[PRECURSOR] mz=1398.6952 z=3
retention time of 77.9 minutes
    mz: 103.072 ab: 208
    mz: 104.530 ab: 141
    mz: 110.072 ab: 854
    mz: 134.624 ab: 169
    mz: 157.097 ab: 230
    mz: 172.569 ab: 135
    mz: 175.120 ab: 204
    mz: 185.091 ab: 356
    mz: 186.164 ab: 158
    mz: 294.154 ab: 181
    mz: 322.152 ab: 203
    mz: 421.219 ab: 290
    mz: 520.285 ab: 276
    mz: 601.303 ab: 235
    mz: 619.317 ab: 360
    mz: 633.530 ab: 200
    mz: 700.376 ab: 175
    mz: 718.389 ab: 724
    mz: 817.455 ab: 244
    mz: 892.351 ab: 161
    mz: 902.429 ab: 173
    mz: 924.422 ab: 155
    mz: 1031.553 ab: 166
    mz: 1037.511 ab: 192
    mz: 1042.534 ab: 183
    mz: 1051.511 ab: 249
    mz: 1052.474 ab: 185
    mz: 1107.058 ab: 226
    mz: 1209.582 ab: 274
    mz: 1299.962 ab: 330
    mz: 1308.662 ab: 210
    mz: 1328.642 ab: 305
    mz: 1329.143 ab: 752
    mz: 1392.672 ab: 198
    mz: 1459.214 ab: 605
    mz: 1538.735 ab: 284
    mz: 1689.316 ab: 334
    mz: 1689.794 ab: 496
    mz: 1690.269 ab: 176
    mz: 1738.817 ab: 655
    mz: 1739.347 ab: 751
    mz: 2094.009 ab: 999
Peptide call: (ac)-AALPSHVVTMLDNFPTNLHPMSQLSAAVTALNSESNFAR
Certainty: 0.40
Next best: none in contention
Measured neutral mass: 4193.064 Da
Annotation: [(175.12, "y1"), (924.42, "y8"), (1037.51, "y9"), (1209.58, "y11"), (1308.66, "y12"), (2094.01, "y20"), (1328.64, "y25²⁺"), (1459.21, "y27²⁺"), (1689.32, "y31²⁺"), (1738.82, "y32²⁺"), (185.09, "b2"), (619.32, "b6"), (718.39, "b7"), (817.46, "b8"), (1329.14, "b24²⁺"), (1107.06, "y21-H2O²⁺"), (601.30, "b6-H2O"), (700.38, "b7-H2O"), (1031.55, "b10-H2O"), (1042.53, "b19-NH3²⁺"), (157.10, "a2"), (1392.67, "parent-H2O³⁺"), (322.15, "int. PSH"), (421.22, "int. PSHV"), (520.29, "int. PSHVV"), (110.07, "imm(H)")]

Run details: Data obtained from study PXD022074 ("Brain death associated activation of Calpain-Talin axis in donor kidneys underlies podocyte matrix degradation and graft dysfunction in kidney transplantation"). Organism of origin: Homo sapiens. Experimental condition: run type: fraction series; material: kidney cortex biopsy, pooled; fraction: gel slice 14. Peptides were produced with trypsin as the protease. The peptides were measured on Q Exactive HF.